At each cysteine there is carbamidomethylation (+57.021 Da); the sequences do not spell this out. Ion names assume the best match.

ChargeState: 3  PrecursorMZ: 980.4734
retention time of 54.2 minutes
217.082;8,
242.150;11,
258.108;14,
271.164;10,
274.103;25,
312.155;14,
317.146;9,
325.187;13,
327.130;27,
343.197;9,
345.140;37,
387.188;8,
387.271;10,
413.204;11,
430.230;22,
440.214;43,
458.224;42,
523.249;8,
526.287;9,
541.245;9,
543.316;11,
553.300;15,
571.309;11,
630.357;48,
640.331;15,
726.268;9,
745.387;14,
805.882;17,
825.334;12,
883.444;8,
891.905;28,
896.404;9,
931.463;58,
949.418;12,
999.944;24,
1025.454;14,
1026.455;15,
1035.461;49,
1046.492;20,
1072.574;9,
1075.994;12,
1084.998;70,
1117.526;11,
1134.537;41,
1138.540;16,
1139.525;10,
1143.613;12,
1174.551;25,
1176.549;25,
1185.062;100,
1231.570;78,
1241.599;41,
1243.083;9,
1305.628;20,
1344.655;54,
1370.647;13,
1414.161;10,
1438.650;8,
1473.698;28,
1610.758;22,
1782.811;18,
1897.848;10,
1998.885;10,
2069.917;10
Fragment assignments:
y3 +LVR	387.271
y5 +NE	630.357
y6 +D	745.387
y7 +W	931.463
y8 +D	1046.492
y9 +A	1117.526
y10 +G	1174.551
y11 +G	1231.570
y12 +L	1344.655
y13 +E	1473.698
y14 +H	1610.758
y14++	805.882
y16 +GD	1782.811
y16++	891.905
y17 +D	1897.848
y17++	949.418
y18 +T	1998.885
y18++	999.944
y19 +A	2069.917
y19++	1035.461
y20++ +V	1084.998
y21++ +V	1134.537
y22++ +T	1185.062
y23++ +I	1241.599
y25++ +GA	1305.628
b4	387.188
b5 +A	458.224
b6 +I	571.309
b18++	883.444
y19-H2O++	1026.455
y20-H2O++	1075.994
y22-NH3++	1176.549
b3-H2O	312.155
b5-H2O	440.214
b6-H2O	553.300
a5	430.230
a6	543.316
int SE	217.082
int GAI	242.150
int EGA	258.108
int SEG	274.103
int GAIT	343.197
int SEGA	345.140
What it could be:
1. LSEGAITVVATDGDHELGGADWDNELVR (99%)
Mods: none
Theoretical neutral mass: 2938.3945 Da
Error: +1.3 ppm
Bond coverage: 21 of 27
Source protein: Uncharacterized protein (FRAAL5893, Q0RDF1)
Neutral mass: 2938.398 Da
Residues the ladder does not order: L1-E3, G13-D14, N24-E25, L26-R28

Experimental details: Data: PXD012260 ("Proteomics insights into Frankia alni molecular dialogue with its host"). The sample was taken from Frankia alni ACN14a. Recorded for this sample: strain: ACN14a. The digesting enzyme was trypsin. The experiment used Q Exactive as its mass spectrometer.